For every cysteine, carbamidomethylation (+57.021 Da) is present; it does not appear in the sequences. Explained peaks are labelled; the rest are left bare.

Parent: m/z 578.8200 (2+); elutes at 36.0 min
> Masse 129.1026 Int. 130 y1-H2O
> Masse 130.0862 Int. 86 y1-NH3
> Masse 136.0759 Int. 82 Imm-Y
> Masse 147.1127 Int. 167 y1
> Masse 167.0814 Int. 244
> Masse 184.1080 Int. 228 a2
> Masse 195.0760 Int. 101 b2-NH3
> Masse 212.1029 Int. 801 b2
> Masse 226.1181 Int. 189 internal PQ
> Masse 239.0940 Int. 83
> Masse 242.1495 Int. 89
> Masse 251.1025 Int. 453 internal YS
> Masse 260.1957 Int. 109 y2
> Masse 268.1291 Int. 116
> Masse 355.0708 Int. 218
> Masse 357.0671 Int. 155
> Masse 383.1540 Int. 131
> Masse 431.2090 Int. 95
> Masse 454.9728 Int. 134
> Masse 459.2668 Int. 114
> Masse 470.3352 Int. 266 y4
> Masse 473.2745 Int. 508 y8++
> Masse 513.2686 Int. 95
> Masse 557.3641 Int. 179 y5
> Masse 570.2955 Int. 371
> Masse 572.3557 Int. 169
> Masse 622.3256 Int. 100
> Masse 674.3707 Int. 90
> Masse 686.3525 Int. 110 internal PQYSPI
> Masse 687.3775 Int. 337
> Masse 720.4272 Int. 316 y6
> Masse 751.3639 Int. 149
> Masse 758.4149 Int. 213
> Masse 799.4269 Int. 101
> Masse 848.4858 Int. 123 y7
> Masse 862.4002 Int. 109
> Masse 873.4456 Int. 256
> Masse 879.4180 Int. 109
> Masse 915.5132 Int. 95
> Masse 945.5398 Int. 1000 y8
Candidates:
1) PNPQYSPIIK: near certain, 99%
Precursor error: -2.9 ppm
Cleavages seen: 7 of 9
Protein's organism: Homo sapiens
Neutral mass: 1155.625 Da

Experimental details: Sample from Homo sapiens. Fragmentation by HCD.